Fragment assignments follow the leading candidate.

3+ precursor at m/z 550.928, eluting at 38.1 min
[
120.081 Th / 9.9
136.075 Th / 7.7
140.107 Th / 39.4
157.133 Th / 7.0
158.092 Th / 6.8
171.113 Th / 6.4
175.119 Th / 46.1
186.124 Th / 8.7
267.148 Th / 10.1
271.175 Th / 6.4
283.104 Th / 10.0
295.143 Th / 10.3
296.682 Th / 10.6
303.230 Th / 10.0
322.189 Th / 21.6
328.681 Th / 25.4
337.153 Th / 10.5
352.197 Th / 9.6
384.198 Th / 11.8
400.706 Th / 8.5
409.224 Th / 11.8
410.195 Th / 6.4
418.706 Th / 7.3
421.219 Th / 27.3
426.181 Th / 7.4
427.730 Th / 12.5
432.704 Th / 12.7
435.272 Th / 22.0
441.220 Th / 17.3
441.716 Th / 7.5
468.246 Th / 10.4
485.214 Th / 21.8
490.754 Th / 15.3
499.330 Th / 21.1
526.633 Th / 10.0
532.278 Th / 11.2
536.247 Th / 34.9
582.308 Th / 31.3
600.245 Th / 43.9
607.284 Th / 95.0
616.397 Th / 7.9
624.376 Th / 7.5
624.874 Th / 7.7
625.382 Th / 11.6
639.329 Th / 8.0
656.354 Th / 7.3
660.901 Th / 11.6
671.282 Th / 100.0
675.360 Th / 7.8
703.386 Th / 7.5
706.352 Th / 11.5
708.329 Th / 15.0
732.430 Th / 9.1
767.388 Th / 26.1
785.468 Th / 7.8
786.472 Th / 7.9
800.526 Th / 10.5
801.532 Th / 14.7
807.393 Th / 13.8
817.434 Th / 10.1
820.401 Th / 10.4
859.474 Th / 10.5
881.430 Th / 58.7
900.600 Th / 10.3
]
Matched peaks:
m/z 175.119: y1 +R
m/z 485.214: y3 +YM(+15.99)
m/z 600.245: y4 +D
m/z 671.282: y5 +A
m/z 582.308: b4
m/z 639.329: b5 +G
m/z 767.388: b6 +Q
m/z 384.198: b6^2
m/z 881.430: b7 +N
m/z 441.220: b7^2
m/z 490.754: b8^2 +V
m/z 158.092: y1-NH3
m/z 421.219: y3-CH4SO
m/z 536.247: y4-CH4SO
m/z 607.284: y5-CH4SO
m/z 706.352: y6-CH4SO
m/z 820.401: y7-CH4SO
m/z 432.704: b7-NH3^2
m/z 136.075: imm. Y
Matches:
1. K(+72.02)HIMGQNVADYM(+15.99)R, probability 0.75
Precursor neutral mass: 1649.762 Da

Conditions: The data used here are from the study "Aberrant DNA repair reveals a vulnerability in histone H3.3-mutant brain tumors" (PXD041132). Taxonomy: Homo sapiens. The sample: strain: U2OS; material: cells (histone gel bands from total extract). enzyme=trypsin. MS/MS on Q Exactive HF, fragmentation by HCD.